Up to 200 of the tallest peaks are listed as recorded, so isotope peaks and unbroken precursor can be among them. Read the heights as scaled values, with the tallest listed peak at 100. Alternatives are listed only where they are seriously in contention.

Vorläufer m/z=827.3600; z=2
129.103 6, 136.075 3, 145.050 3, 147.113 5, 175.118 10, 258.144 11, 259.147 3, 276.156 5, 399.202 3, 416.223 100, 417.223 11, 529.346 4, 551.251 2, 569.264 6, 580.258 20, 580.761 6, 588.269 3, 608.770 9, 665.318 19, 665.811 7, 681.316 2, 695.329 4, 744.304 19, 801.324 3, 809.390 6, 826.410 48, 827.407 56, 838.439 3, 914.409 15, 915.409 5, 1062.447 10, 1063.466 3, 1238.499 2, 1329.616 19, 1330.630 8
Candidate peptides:
1) RTSASSSEMEDGPSGR: 60%
Measured neutral mass: 1652.705 Da
Annotated peaks: 175.118 y1, 399.202 b4-17, 416.223 b4, 417.223 b4 isotope, 588.269 y6, 1238.499 b12

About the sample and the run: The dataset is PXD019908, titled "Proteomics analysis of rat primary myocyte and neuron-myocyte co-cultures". Organism: Rattus norvegicus. Sample details: material: neonatal cardiomyocyte and sympathetic neuron co-culture cells; treatment: co-culture with sympathetic stellate neurons. Digestion protease: trypsin. MS instrument: Q Exactive.